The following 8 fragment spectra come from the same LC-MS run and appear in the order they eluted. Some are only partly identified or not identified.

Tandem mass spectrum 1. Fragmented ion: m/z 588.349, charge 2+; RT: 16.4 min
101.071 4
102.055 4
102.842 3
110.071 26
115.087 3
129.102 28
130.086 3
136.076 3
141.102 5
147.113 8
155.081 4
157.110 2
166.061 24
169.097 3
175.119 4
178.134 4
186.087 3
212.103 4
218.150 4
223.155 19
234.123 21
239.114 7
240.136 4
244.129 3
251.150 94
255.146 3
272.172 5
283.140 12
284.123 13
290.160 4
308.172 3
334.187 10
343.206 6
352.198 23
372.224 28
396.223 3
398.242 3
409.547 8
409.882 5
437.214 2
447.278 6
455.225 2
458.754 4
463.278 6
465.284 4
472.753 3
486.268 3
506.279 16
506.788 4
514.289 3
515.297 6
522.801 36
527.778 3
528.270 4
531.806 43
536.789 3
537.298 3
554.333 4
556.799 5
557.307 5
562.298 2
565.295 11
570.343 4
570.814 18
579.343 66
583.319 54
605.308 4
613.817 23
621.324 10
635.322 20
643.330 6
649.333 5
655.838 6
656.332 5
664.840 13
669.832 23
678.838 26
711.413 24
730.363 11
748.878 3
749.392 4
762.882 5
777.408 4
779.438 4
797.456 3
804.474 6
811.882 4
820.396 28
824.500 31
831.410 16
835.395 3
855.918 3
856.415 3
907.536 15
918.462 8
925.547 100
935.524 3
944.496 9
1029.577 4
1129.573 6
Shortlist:
1) LHTIKPNPGAK (confidence 0.99)
Peak assignments:
  110.07 immonium H
  129.10 y(1)-H2O
  130.09 y(1)-NH3
  147.11 y(1)
  155.08 internal PG
  212.10 internal PN
  218.15 y(2)
  223.16 a(2)
  239.11 internal HT
  251.15 b(2)
  334.19 b(3)-H2O
  352.20 b(3)
  372.22 y(4)
  437.21 internal PNPGA
  463.28 y(9)^2
  465.28 b(4)
  486.27 y(5)
  515.30 b(10)^2
  522.80 y(10)-H2O^2
  531.81 y(10)^2
  579.34 precursor-H2O^2
  583.32 y(6)
  711.41 y(7)
  804.47 b(7)
  824.50 y(8)
  907.54 y(9)-H2O
  925.55 y(9)
  1029.58 b(10)

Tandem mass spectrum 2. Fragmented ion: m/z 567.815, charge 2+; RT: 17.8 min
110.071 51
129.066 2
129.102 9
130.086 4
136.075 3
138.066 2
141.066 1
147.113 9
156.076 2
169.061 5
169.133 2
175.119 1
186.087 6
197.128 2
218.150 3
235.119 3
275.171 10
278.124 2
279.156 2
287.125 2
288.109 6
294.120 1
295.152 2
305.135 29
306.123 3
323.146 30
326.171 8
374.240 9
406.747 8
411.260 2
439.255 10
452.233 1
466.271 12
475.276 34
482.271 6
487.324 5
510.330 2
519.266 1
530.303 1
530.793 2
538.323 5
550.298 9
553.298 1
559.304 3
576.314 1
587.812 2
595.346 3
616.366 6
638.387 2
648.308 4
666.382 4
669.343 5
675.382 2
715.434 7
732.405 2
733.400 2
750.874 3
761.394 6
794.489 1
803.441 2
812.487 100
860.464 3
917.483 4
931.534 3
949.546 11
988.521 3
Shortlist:
1) GQHPVEIVGAK (confidence 0.99)
Peak assignments:
  110.07 immonium H
  129.07 internal GA
  129.10 y(1)-H2O
  130.09 y(1)-NH3
  147.11 y(1)
  169.06 b(2)-NH3
  169.13 internal PV-CO
  186.09 b(2)
  197.13 internal PV
  218.15 y(2)
  235.12 internal HP
  275.17 y(3)
  295.15 a(3)
  305.14 b(3)-H2O
  306.12 b(3)-NH3
  323.15 b(3)
  326.17 internal PVE
  374.24 y(4)
  406.75 y(8)^2
  439.26 internal PVEI
  466.27 y(9)-H2O^2
  475.28 y(9)^2
  487.32 y(5)
  519.27 b(5)
  530.30 y(10)-H2O^2
  530.79 y(10)-NH3^2
  538.32 internal PVEIV
  559.30 precursor-NH3^2
  595.35 internal PVEIVG
  616.37 y(6)
  648.31 b(6)
  715.43 y(7)
  733.40 a(7)
  761.39 b(7)
  812.49 y(8)
  860.46 b(8)
  917.48 b(9)
  931.53 y(9)-H2O
  949.55 y(9)
  988.52 b(10)

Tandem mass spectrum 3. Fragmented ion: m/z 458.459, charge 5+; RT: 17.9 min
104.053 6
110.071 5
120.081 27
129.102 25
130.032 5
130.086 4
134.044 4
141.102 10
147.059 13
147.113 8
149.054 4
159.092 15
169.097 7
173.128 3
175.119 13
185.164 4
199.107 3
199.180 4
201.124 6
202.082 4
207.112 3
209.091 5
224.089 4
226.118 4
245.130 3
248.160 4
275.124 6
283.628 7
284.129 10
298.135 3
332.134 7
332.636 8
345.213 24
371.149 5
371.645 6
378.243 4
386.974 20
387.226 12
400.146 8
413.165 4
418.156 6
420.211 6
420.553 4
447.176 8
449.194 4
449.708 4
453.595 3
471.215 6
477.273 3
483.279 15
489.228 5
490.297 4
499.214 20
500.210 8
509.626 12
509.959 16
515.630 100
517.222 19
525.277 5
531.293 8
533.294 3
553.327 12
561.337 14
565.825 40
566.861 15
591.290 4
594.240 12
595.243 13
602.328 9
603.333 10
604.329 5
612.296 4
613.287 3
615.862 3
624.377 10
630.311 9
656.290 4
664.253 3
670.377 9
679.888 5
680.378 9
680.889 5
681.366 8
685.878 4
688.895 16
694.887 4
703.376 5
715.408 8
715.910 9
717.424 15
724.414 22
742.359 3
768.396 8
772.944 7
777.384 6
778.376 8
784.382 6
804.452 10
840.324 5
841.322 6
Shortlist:
1) ESSNVILPAEDGKLRPHLRR picked at isotope +1 (confidence 0.90)
Peak assignments:
  110.07 immonium H
  175.12 y(1)
  378.24 y(9)^3
  400.15 b(4)-H2O
  413.17 internal PAED
  418.16 b(4)
  483.28 y(12)^3
  489.23 a(5)
  499.21 b(5)-H2O
  515.63 y(13)^3
  517.22 b(5)
  553.33 y(14)^3
  566.86 y(9)^2
  612.30 b(6)-H2O
  613.29 b(6)-NH3
  615.86 y(10)-NH3^2
  624.38 y(10)^2
  630.31 b(6)
  679.89 y(11)-H2O^2
  680.38 y(11)-NH3^2
  688.90 y(11)^2
  715.41 y(12)-H2O^2
  715.91 y(12)-H2O^2 iso1
  724.41 y(12)^2
  772.94 y(13)^2

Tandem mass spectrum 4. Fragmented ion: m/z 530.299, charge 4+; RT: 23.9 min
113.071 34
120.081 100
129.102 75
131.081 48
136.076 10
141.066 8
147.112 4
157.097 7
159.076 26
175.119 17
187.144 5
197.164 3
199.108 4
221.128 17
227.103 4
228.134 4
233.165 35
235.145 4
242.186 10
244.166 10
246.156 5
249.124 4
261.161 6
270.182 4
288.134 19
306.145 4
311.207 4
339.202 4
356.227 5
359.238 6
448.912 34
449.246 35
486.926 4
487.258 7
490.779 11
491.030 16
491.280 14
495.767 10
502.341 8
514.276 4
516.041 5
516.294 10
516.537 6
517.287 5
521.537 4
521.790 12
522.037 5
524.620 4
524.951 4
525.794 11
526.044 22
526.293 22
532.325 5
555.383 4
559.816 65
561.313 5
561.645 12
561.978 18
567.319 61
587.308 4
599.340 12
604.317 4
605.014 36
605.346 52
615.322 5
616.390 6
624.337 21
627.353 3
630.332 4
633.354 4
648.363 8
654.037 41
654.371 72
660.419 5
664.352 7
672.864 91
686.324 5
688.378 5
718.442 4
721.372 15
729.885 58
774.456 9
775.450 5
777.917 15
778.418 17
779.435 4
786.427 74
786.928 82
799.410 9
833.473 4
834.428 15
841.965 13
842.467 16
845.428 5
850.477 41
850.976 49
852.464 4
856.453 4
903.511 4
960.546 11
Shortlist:
1) GTFIKLNPEKRPGC(+71.04)FLAR (confidence 0.70)
Peak assignments:
  120.08 immonium F
  131.08 a(2)
  141.07 b(2)-H2O
  159.08 b(2)
  175.12 y(1)
  199.11 internal PE-CO
  221.13 internal TF-CO
  227.10 internal PE
  228.13 internal LN
  233.17 internal FI-CO
  242.19 internal IK
  246.16 y(2)
  249.12 internal TF
  261.16 internal FI
  288.13 b(3)-H2O
  306.15 b(3)
  356.23 internal KLN
  359.24 y(3)
  448.91 y(11)^3
  449.25 y(11)^3 iso1
  486.93 y(12)^3
  487.26 y(8)-NH3^2
  490.78 y(16)^4
  491.03 y(16)^4 iso1
  491.28 y(16)^4 iso2
  495.77 y(8)^2
  502.34 internal FIKL
  516.04 y(17)^4
  516.29 y(17)^4 iso1
  524.62 y(13)^3
  524.95 y(13)^3 iso1
  525.79 precursor-H2O^4
  526.04 precursor-NH3^4
  526.29 precursor-NH3^4 iso1
  559.82 y(9)^2
  567.32 y(14)^3
  605.01 y(15)^3
  605.35 y(15)^3 iso1
  624.34 y(10)^2
  654.04 y(16)^3
  654.37 y(16)^3 iso1
  664.35 y(11)-NH3^2
  672.86 y(11)^2
  721.37 y(12)-NH3^2
  729.89 y(12)^2
  774.46 b(7)
  777.92 y(13)-NH3^2
  778.42 y(13)-NH3^2 iso1
  786.43 y(13)^2
  786.93 y(13)^2 iso1
  834.43 y(7)
  841.97 y(14)-NH3^2
  842.47 y(14)-NH3^2 iso1
  850.48 y(14)^2
  850.98 y(14)^2 iso1

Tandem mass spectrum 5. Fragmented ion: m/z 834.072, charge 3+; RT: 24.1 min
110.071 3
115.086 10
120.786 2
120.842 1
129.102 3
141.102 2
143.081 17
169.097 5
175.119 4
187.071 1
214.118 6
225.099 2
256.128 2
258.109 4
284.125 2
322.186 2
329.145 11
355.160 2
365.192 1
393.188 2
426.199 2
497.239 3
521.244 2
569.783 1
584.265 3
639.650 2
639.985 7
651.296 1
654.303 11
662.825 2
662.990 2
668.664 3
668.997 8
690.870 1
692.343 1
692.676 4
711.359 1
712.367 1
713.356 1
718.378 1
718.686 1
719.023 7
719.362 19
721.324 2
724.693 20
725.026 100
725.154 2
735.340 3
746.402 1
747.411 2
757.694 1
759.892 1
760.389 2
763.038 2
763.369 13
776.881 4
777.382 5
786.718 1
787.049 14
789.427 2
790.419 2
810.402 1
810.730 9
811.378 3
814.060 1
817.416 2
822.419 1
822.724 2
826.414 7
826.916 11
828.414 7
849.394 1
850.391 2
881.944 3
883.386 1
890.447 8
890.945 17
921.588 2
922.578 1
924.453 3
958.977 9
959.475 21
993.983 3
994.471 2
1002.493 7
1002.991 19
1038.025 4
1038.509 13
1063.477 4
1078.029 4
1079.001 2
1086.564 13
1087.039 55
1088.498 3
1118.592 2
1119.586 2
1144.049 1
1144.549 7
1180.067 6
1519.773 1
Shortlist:
1) AAADPASHQVDIALTRNDGTC(+71.04)FR (confidence 0.70)
Peak assignments:
  110.07 immonium H
  115.09 a(2)
  143.08 b(2)
  175.12 y(1)
  214.12 b(3)
  256.13 internal PAS
  258.11 internal AAD
  284.13 internal ADP
  322.19 y(2)
  329.15 b(4)
  355.16 internal AADP
  365.19 internal HQV
  393.19 internal PASH
  426.20 b(5)
  497.24 b(6)
  521.24 internal PASHQ
  584.27 b(7)
  654.30 y(5)
  662.83 y(11)^2
  719.36 y(12)^2
  721.32 b(8)
  763.04 y(20)^3
  776.88 y(13)^2
  777.38 y(13)^2 iso1
  786.72 y(21)^3
  817.42 y(14)-H2O^2
  826.41 y(14)^2
  826.92 y(14)^2 iso1
  849.39 b(9)
  881.94 y(15)-NH3^2
  883.39 y(7)
  890.45 y(15)^2
  890.95 y(15)^2 iso1
  958.98 y(16)^2
  993.98 b(20)-H2O^2
  994.47 b(20)-NH3^2
  1002.49 y(17)^2
  1002.99 b(20)^2
  1038.03 y(18)^2
  1063.48 b(11)
  1078.03 y(19)-NH3^2
  1144.05 y(20)^2

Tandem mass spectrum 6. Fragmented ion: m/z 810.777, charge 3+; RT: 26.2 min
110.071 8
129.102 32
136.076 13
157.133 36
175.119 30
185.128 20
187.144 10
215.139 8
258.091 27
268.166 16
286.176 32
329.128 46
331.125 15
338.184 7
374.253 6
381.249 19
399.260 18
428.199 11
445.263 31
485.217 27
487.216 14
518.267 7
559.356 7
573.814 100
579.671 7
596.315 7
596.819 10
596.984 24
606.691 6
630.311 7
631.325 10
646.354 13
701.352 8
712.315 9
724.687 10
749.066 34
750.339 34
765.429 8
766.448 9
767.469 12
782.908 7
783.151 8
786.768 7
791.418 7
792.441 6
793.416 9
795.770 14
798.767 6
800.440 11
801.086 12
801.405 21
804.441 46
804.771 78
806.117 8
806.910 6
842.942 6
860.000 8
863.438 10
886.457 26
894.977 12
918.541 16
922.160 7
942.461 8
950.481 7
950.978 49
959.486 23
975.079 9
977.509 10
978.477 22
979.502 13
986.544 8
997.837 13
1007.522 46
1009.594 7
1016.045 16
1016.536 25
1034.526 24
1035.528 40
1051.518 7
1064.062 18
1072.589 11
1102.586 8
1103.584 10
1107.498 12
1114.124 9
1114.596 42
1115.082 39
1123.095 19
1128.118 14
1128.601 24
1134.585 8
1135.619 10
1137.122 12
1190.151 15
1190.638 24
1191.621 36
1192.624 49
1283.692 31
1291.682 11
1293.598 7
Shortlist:
1) AITLIESNAVRDQESSRALISR picked at isotope +1 (confidence 0.90)
Peak assignments:
  157.13 a(2)
  175.12 y(1)
  185.13 b(2)
  187.14 internal IT-CO
  215.14 internal IT
  268.17 b(3)-H2O
  286.18 b(3)
  331.13 internal ESN
  381.25 b(4)-H2O
  399.26 b(4)
  445.26 y(8)^2
  559.36 y(5)
  573.81 y(10)^2
  631.33 y(11)^2
  749.07 y(20)^3
  804.44 precursor-H2O^3
  804.77 precursor-NH3^3
  842.94 y(15)-NH3^2
  886.46 y(16)-NH3^2
  950.48 y(17)-H2O^2
  950.98 y(17)-NH3^2
  959.49 y(17)^2
  1007.52 y(18)-NH3^2
  1064.06 y(19)-NH3^2
  1123.10 y(20)^2
  1128.60 y(10)-H2O
  1283.69 b(12)

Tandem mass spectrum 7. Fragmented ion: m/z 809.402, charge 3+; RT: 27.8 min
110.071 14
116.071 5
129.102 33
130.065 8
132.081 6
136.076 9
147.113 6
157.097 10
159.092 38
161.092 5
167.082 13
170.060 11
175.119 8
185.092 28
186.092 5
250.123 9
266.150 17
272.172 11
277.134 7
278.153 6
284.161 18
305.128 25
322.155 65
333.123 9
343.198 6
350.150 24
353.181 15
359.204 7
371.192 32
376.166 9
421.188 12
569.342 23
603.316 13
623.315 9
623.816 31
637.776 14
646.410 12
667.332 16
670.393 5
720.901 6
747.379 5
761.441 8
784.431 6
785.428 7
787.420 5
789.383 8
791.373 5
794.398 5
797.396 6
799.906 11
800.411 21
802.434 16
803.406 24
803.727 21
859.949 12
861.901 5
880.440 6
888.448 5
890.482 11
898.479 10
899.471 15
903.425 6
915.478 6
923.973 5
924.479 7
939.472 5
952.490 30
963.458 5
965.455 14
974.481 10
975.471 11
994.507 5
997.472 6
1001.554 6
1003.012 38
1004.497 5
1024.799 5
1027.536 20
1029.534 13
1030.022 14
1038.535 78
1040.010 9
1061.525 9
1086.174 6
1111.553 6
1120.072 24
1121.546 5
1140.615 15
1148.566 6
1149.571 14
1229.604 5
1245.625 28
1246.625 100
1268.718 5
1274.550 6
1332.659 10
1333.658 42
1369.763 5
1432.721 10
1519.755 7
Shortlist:
1) WYATGQDYATKLHEDLVMRK picked at isotope +1 (confidence 0.99)
Peak assignments:
  110.07 immonium H
  129.10 y(1)-H2O
  136.08 immonium Y
  147.11 y(1)
  159.09 immonium W
  322.16 a(2)
  350.15 b(2)
  421.19 b(3)
  646.41 y(5)
  720.90 y(12)^2
  761.44 y(6)
  802.43 y(13)^2
  803.41 precursor-NH3^3
  859.95 y(14)^2
  890.48 y(7)
  923.97 y(15)^2
  924.48 y(15)^2 iso1
  952.49 y(16)^2
  994.51 y(17)-NH3^2
  1003.01 y(17)^2
  1027.54 y(8)
  1029.53 y(18)-H2O^2
  1030.02 y(18)-NH3^2
  1038.54 y(18)^2
  1111.55 y(19)-NH3^2
  1120.07 y(19)^2
  1140.62 y(9)
  1268.72 y(10)
  1369.76 y(11)

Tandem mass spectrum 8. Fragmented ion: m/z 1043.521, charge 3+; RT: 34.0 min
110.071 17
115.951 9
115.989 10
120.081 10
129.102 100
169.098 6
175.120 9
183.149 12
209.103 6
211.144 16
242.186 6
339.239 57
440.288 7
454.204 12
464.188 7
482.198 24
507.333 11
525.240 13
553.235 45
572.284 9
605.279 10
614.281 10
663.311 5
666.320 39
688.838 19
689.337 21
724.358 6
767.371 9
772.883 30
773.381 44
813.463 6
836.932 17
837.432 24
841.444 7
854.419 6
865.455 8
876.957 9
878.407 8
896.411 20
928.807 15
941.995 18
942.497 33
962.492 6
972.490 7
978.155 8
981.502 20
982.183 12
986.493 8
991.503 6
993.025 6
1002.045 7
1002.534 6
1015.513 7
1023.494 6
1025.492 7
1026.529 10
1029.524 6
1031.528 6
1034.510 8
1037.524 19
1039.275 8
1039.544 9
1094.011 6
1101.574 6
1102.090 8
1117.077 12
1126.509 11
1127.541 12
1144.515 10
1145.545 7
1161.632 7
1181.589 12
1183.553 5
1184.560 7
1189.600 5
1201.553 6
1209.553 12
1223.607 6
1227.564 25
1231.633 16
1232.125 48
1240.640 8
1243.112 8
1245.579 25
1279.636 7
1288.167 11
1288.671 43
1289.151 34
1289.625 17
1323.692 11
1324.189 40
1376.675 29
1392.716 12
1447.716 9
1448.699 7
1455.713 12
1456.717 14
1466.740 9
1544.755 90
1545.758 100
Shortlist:
1) ADGTHAITEFTTPLKPAPCSFEKIYFSR picked at isotope +1 (confidence 0.99)
Peak assignments:
  110.07 immonium H
  120.08 immonium F
  175.12 y(1)
  339.24 internal PLK
  440.29 internal TPLK
  454.20 a(5)
  464.19 b(5)-H2O
  482.20 b(5)
  507.33 internal PLKPA
  525.24 a(6)
  553.24 b(6)
  572.28 y(4)
  614.28 b(12)-H2O^2
  666.32 b(7)
  688.84 y(11)^2
  689.34 y(11)^2 iso1
  724.36 y(12)^2
  767.37 b(8)
  772.88 y(13)^2
  773.38 y(13)^2 iso1
  813.46 y(6)
  836.93 y(14)^2
  837.43 y(14)^2 iso1
  878.41 b(9)-H2O
  896.41 b(9)
  942.00 y(16)^2
  942.50 y(7)
  1037.52 precursor-NH3^3
  1126.51 b(11)-H2O
  1144.52 b(11)
  1227.56 b(12)-H2O
  1231.63 y(21)^2
  1232.13 y(21)^2 iso1
  1245.58 b(12)
  1279.64 y(10)
  1288.17 y(22)^2
  1288.67 y(22)^2 iso1
  1323.69 y(23)^2
  1324.19 y(23)^2 iso1
  1376.68 y(11)
  1447.72 y(12)
  1455.71 b(14)
  1456.72 b(14) iso1
  1544.76 y(13)
  1545.76 y(13) iso1

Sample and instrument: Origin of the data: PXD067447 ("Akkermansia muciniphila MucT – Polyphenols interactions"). The sample was sourced from Akkermansia muciniphila ATCC BAA-835. The study examines how the gut bacterium Akkermansia muciniphila MucT adapts at the proteome level to dietary proanthocyanidins, with attention to iron acquisition and xenosiderophore uptake. Cultures were grown in basal medium with cranberry PACs, grape skin PACs, urolithin A or a vehicle control, in triplicate, and harvested after 12 and 21 hours. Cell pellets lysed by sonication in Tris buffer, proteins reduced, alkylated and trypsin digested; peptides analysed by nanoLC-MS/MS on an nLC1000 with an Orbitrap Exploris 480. Conditions of this sample: strain: MucT (ATCC BAA-835); material: cells; medium: basal medium; treatment: vehicle control; time: 21 h. Proteins were digested with trypsin. Instrument: Orbitrap Exploris 480; fragmentation: HCD.